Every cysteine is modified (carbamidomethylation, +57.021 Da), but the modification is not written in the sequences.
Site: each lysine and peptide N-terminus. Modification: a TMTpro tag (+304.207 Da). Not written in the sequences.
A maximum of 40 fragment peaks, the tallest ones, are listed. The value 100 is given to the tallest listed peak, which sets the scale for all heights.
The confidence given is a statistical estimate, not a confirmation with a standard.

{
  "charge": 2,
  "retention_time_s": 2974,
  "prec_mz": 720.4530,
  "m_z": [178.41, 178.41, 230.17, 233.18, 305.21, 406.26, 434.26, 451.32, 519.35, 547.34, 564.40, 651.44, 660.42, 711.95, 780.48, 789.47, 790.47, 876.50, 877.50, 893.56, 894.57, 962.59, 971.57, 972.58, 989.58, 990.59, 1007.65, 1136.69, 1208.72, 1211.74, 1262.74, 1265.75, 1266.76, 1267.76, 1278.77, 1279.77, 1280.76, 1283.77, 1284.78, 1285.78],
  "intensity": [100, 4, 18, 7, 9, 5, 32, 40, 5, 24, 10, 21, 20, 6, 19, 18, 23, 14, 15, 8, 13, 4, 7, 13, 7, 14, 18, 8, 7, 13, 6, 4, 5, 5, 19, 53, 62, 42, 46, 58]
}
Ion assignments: y1+ (451.32), y2+ (564.40), y3+ (651.44), y4+ (780.48), y5+ (893.56), b1+ (434.26), b2+ (547.34), b3+ (660.42), b4+ (789.47), b5+ (876.50), b6+ (989.58), b6-H2O+ (971.57), a1+ (406.26), a2+ (519.35), cleaved tag (305.21), b5+ isotope (877.50)
Match: ELIESIK [70%]; or EILESLK [25%]
Measured neutral mass: 1438.891 Da

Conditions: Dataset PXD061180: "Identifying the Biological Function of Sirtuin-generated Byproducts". Sample origin: Homo sapiens. The sample: strain: HCT116; material: cell lysate; extract: soluble fraction after 48-58 °C heat gradient; multiplexed treatments: water control, O-acetyl-ADP-ribose, ADP-ribose, nicotinamide, NAD, AMP (1 mM each). Proteins were proteolysed with trypsin. Acquisition details: instrument Orbitrap Fusion Lumos, fragmentation HCD.